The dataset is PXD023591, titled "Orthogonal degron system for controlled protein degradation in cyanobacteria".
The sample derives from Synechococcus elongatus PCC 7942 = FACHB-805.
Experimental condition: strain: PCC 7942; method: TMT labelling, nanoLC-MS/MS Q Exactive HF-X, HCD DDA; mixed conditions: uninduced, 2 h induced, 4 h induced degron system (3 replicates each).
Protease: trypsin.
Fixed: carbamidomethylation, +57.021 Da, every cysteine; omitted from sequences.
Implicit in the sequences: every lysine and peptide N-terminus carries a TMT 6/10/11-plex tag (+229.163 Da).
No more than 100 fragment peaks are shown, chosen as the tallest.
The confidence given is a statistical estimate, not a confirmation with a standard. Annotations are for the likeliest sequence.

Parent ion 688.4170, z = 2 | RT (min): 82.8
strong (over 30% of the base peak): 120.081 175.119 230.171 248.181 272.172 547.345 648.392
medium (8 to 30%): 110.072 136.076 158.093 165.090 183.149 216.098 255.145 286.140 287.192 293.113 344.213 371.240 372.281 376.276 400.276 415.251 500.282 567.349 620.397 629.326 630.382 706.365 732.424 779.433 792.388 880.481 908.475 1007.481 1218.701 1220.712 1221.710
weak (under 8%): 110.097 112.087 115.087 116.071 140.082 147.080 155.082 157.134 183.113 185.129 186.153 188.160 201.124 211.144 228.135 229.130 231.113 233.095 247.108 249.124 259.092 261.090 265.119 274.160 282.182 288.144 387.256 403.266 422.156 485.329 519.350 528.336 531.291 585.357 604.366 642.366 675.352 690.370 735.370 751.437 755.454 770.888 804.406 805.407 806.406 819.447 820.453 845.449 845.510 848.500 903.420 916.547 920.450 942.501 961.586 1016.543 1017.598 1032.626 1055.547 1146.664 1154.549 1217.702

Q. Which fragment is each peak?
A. immonium R-NH3 (112.087); immonium F (120.081); y1-NH3 (158.093); y1 (175.119); y2-NH3 (229.130); tag ion (230.171); b1 (344.213); a2 (387.256); b2 (415.251); b3 (528.336); b4-H2O (567.349); b4 (585.357); b5 (732.424); b6 (845.510); y8 (848.500); b7 (916.547); y9 (961.586); b8 (1017.598); y10 (1032.626)

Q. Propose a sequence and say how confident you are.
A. NALGFLATLAR (0.99)
Probably co-isolated: GIFTMEFSQYEEVPR, charge 3, m/z 688.01; its peaks: y2 (272.172); y3 (371.240); b2 (400.276); y4 (500.282); b3 (547.345); y5 (629.326); b4 (648.392); b5 (779.433); y6 (792.388); b6 (908.475); y7 (920.450); y8 (1007.481); b7 (1055.547); y9 (1154.549)